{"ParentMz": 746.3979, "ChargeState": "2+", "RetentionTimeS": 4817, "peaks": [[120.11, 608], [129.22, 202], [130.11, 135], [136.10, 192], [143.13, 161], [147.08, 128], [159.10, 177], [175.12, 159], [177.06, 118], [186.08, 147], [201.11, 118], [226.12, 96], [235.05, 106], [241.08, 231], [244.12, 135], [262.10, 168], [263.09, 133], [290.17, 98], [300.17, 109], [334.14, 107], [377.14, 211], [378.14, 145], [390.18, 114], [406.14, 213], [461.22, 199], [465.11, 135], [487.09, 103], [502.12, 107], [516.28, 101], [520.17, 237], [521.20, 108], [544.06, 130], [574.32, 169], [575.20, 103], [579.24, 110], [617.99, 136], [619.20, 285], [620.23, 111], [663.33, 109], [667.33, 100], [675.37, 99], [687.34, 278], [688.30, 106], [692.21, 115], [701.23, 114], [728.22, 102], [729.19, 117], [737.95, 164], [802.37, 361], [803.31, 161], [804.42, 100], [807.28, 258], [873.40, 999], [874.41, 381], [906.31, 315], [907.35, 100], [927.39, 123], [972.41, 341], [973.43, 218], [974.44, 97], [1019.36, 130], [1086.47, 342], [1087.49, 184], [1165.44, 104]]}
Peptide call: [Acetyl]-TDFNVADLIASKR - high, 99%
Modifications: acetylation on the N-terminus; Chemical formula: C65H106N18O22; Share of listed intensity explained: 51%; Protein match: Thymidine phosphorylase (A0A913XHI1); Organism: Exaiptasia diaphana
Labelled peaks:
  120.11 immonium F
  175.12 y1
  241.08 b2-H2O
  390.18 y3
  406.14 b3
  461.22 y4
  502.12 b4-H2O
  520.17 b4
  521.20 b4 iso1
  574.32 y5
  619.20 b5
  620.23 b5 iso1
  687.34 y6
  688.30 y6 iso1
  802.37 y7
  803.31 y7 iso1
  873.40 y8
  874.41 y8 iso1
  972.41 y9
  973.43 y9 iso1
  1086.47 y10
  1087.49 y10 iso1

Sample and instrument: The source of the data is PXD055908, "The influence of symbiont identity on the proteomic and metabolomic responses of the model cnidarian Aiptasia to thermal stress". Organism of origin: Exaiptasia diaphana. Sample conditions: material: host tissue fraction (symbionts removed). The proteins had been digested by trypsin. Acquisition: HCD on Orbitrap Fusion Lumos. The fragment scans are low resolution (about ±0.5 m/z).